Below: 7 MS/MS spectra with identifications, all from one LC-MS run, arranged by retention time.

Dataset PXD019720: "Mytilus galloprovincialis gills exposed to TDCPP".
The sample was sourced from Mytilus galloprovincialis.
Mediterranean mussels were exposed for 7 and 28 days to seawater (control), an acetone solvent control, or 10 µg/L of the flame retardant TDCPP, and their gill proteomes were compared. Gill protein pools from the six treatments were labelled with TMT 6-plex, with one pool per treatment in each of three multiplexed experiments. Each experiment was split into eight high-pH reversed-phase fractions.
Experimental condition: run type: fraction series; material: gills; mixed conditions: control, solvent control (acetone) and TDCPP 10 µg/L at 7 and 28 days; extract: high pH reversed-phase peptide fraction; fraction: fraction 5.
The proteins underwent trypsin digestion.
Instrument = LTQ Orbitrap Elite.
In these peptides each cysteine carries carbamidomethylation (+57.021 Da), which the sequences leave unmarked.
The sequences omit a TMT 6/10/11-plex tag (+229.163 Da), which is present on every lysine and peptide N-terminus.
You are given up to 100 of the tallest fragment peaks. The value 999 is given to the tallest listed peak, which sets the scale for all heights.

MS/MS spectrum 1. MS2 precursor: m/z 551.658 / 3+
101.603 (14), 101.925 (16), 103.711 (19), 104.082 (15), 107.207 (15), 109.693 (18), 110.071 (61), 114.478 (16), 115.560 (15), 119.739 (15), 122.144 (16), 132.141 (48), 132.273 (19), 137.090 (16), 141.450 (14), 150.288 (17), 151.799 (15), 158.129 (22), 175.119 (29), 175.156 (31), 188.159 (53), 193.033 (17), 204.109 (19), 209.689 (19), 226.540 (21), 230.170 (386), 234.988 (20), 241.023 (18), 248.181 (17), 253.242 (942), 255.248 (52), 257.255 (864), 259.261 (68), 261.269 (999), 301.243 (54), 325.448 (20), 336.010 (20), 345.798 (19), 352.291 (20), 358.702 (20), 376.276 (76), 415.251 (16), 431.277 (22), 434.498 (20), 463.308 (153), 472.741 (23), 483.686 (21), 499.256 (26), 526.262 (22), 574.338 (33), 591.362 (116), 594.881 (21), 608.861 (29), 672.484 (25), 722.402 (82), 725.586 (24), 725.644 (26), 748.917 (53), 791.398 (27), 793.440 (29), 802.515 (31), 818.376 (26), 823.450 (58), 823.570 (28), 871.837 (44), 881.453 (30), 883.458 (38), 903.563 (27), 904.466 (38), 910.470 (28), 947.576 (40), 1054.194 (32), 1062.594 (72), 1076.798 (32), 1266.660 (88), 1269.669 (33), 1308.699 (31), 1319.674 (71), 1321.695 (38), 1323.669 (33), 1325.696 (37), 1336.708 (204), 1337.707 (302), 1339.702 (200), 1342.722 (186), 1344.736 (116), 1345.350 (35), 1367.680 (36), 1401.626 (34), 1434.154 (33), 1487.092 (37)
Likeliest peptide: GKGETMQSK, probability 90%
Residues the ladder does not order: G1-E4
Fragment matches: 376.276 -> y1, 463.308 -> y2, 591.362 -> y3, 722.402 -> y4, 823.450 -> y5, 1062.594 -> b6, 574.338 -> y3-NH3, 230.170 -> tag ion

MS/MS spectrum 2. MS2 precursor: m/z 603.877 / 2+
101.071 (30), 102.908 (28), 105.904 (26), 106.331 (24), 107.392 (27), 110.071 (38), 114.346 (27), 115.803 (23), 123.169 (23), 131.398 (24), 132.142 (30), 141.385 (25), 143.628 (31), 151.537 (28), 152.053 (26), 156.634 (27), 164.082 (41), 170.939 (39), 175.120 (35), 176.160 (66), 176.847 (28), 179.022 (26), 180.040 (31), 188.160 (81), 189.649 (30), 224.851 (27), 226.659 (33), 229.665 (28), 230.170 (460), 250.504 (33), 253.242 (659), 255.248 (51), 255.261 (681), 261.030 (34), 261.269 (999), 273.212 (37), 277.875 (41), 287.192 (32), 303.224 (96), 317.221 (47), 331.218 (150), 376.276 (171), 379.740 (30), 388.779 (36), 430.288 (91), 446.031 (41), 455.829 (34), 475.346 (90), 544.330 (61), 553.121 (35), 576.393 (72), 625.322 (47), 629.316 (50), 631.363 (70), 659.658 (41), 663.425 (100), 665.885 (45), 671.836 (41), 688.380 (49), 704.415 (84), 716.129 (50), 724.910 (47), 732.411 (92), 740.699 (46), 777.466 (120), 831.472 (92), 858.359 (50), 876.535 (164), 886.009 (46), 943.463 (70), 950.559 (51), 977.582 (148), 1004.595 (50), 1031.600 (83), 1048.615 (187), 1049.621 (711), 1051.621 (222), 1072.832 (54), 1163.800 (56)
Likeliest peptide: TVNSTVK, probability 99%
Residues the ladder does not order: none
Fragment matches: 376.276 -> y1, 475.346 -> y2, 576.393 -> y3, 663.425 -> y4, 777.466 -> y5, 876.535 -> y6, 331.218 -> b1, 430.288 -> b2, 544.330 -> b3, 631.363 -> b4, 732.411 -> b5, 831.472 -> b6, 303.224 -> a1, 704.415 -> a5, 230.170 -> tag ion

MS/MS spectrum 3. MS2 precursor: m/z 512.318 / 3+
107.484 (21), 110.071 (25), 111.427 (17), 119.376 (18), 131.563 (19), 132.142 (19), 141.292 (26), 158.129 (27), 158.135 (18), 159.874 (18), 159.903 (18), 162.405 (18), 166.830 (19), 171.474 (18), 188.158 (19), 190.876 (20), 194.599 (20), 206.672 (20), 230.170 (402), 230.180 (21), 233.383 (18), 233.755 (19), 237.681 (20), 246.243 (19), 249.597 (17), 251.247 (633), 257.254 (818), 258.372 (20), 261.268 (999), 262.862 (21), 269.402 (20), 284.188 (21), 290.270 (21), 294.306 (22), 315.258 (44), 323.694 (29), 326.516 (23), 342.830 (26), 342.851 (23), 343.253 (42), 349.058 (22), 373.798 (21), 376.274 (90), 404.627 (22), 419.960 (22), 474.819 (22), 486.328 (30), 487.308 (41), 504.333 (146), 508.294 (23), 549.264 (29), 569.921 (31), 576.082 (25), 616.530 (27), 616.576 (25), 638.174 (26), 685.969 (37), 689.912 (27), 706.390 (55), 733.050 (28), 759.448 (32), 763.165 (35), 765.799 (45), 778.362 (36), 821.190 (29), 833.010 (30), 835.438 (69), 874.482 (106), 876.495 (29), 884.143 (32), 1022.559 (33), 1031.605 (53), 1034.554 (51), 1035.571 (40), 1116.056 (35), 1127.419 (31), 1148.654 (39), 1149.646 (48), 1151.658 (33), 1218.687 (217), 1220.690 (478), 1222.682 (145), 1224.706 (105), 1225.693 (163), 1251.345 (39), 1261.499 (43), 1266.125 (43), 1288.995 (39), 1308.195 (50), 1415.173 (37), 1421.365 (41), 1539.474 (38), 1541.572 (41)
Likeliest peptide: LKESDQK, probability 90%
Residues the ladder does not order: S4-D5
Fragment matches: 376.274 -> y1, 504.333 -> y2, 706.390 -> y4, 835.438 -> y5, 343.253 -> b1, 1031.605 -> b5, 487.308 -> y2-NH3, 315.258 -> a1, 230.170 -> tag ion

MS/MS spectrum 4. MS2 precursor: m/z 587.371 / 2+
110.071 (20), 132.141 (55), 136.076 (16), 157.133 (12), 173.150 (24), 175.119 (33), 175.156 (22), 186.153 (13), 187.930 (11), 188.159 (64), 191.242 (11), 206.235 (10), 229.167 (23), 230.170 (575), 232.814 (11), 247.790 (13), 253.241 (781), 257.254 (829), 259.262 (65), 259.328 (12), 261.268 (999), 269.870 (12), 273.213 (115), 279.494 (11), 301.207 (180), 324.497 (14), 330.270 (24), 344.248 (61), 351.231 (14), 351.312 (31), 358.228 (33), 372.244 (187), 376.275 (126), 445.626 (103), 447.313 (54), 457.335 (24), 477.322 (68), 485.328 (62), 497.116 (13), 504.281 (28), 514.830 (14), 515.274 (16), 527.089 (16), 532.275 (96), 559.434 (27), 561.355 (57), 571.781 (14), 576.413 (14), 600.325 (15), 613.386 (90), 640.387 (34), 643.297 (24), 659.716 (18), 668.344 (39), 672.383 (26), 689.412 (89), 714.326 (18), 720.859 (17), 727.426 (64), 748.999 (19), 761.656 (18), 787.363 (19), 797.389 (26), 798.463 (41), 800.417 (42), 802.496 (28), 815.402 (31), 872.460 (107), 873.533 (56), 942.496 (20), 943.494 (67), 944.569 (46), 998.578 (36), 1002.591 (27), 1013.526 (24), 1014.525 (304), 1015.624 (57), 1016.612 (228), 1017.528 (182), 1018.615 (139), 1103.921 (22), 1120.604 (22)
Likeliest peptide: AAIQNAK, probability 99%
Residues the ladder does not order: none
Fragment matches: 376.275 -> y1, 447.313 -> y2, 561.355 -> y3, 689.412 -> y4, 802.496 -> y5, 873.533 -> y6, 301.207 -> b1, 372.244 -> b2, 485.328 -> b3, 613.386 -> b4, 727.426 -> b5, 798.463 -> b6, 672.383 -> y4-NH3, 273.213 -> a1, 344.248 -> a2, 457.335 -> a3, 230.170 -> tag ion

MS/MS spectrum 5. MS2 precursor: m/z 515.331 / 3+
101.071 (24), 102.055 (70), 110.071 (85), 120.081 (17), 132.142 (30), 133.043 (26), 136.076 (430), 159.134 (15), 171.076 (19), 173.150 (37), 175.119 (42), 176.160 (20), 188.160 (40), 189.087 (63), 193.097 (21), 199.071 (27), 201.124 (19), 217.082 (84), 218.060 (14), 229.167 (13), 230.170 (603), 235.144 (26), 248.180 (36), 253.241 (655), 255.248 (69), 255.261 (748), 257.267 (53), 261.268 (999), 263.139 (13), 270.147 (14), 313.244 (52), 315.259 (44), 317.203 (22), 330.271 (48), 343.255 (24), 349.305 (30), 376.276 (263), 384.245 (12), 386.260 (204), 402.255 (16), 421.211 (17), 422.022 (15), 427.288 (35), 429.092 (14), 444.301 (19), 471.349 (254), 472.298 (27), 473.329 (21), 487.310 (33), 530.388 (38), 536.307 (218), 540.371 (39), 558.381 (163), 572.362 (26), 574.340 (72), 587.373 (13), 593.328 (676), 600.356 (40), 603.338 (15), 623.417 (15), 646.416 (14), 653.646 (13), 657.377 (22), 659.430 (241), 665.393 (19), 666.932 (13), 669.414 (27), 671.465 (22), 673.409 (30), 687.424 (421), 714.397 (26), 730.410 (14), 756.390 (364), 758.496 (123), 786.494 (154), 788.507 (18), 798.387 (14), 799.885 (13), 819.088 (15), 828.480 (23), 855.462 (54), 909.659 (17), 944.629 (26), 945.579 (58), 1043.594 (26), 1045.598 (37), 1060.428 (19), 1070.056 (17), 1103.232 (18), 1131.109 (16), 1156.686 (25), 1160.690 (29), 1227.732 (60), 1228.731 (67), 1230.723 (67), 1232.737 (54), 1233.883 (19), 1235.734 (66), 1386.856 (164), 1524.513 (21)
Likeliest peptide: IEQGGPKK, probability 90%
Residues the ladder does not order: P6-K7
Fragment matches: 376.276 -> y1, 944.629 -> y5, 343.255 -> b1, 472.298 -> b2, 600.356 -> b3, 657.377 -> b4, 714.397 -> b5, 315.259 -> a1, 572.362 -> a3, 101.071 -> immonium Q, 102.055 -> immonium E, 230.170 -> tag ion

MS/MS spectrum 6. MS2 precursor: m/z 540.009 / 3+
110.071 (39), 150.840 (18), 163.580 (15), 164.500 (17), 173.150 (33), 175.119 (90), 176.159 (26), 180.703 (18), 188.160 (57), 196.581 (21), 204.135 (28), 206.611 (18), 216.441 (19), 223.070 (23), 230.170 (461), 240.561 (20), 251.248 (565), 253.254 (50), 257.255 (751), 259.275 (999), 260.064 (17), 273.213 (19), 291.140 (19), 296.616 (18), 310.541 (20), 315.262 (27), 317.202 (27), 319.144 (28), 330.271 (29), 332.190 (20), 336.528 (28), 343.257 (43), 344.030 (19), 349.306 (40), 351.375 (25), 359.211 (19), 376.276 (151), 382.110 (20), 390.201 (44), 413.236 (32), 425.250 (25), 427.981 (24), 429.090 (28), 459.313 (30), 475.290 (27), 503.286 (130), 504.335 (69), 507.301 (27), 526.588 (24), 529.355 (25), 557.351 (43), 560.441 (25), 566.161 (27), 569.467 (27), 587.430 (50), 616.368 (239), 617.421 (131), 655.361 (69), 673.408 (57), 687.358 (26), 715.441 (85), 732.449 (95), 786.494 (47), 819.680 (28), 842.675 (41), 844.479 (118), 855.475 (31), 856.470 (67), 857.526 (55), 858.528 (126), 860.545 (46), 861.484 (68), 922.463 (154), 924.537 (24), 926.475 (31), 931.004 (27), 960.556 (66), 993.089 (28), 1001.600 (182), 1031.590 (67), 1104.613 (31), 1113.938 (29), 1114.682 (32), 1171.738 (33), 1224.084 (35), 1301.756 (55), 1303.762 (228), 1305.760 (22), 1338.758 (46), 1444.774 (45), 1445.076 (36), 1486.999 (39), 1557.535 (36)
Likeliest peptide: KAVEDIQK, probability 90%
Residues the ladder does not order: none
Fragment matches: 376.276 -> y1, 504.335 -> y2, 617.421 -> y3, 732.449 -> y4, 861.484 -> y5, 960.556 -> y6, 1031.590 -> y7, 587.430 -> b1, 1001.600 -> b5, 1114.682 -> b6, 507.301 -> y7-H2O++, 230.170 -> tag ion

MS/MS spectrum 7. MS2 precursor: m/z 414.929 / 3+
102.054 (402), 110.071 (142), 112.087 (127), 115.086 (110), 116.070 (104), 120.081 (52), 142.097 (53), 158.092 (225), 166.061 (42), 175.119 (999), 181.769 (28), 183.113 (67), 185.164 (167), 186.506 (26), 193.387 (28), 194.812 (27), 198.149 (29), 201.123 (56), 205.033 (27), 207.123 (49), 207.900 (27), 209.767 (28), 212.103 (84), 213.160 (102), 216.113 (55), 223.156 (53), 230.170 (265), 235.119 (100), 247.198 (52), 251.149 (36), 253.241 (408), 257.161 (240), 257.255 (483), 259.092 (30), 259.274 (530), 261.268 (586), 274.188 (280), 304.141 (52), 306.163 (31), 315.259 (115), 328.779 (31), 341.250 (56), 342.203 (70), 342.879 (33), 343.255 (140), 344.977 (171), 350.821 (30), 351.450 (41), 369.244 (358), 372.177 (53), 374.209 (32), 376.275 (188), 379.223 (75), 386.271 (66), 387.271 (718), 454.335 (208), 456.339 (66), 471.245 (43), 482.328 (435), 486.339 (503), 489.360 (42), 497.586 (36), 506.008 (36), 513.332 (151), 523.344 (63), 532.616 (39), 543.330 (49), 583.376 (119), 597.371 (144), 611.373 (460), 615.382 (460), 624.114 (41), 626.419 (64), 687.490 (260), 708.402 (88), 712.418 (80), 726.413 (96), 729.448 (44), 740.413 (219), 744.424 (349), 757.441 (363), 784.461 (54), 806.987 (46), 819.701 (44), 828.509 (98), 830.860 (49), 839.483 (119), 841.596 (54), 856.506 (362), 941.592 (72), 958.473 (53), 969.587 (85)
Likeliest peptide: RIEEVLVR, probability 99%
Residues the ladder does not order: none
Fragment matches: 175.119 -> y1, 274.188 -> y2, 387.271 -> y3, 486.339 -> y4, 615.382 -> y5, 744.424 -> y6, 386.271 -> b1, 757.441 -> b4, 379.223 -> b4++, 856.506 -> b5, 969.587 -> b6, 158.092 -> y1-NH3, 257.161 -> y2-NH3, 597.371 -> y5-H2O, 726.413 -> y6-H2O, 482.328 -> b2-NH3, 611.373 -> b3-NH3, 740.413 -> b4-NH3, 839.483 -> b5-NH3, 729.448 -> a4, 828.509 -> a5, 941.592 -> a6, 185.164 -> int VL-CO, 213.160 -> int VL, 259.092 -> int EE, 342.203 -> int EVL, 372.177 -> int IEE, 471.245 -> int IEEV, 102.054 -> immonium E, 112.087 -> immonium R-NH3, 230.170 -> tag ion